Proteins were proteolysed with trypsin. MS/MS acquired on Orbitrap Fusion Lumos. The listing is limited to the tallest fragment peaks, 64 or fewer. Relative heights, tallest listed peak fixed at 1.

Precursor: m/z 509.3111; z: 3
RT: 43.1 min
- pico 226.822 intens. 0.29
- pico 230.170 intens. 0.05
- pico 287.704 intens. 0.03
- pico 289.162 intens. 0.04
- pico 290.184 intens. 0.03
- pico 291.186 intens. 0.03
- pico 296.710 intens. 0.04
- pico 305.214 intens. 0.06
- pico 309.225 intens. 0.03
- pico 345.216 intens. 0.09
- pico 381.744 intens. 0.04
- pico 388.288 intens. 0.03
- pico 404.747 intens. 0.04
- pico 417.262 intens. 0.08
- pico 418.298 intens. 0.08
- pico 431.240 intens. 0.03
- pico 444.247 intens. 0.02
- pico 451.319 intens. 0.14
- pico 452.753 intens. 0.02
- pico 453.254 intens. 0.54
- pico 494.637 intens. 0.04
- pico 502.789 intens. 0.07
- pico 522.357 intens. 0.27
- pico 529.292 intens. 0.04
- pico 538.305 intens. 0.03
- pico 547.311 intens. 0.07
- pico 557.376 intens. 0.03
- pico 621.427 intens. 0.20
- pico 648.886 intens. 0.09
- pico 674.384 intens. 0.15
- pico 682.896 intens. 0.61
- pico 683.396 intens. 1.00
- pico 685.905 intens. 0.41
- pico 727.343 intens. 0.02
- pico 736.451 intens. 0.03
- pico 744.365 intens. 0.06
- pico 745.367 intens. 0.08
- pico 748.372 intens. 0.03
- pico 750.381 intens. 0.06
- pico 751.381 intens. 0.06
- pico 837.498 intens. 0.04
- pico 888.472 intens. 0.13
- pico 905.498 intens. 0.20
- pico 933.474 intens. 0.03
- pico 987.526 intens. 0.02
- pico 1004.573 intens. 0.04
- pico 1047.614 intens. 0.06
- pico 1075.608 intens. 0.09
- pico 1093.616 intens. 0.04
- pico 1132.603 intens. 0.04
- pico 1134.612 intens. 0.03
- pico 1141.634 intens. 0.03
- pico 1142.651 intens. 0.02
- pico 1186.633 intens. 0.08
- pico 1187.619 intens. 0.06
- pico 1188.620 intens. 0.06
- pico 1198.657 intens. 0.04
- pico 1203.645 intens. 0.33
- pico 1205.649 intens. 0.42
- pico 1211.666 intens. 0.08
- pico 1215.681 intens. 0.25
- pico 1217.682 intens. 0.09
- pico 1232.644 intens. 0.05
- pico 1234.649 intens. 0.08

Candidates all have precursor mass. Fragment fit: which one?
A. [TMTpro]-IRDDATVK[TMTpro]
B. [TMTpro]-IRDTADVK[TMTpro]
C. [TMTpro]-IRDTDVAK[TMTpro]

[TMTpro]-IRDTDVAK[TMTpro], labeled C.

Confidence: 99%
Peak identities: 453.254 -> b_5²⁺, 522.357 -> y_2, 905.498 -> b_5, 621.427 -> y_3, 451.319 -> y_1, 888.472 -> b_5-NH3, 345.216 -> b_3²⁺, 1075.608 -> b_7, 418.298 -> b_1, 502.789 -> b_6²⁺, 1047.614 -> a_7, 305.214 -> whole tag, 837.498 -> y_5, 1004.573 -> b_6, 538.305 -> b_7²⁺, 557.376 -> b_2-NH3, 287.704 -> b_2²⁺, 736.451 -> y_4, 444.247 -> b_5-H2O²⁺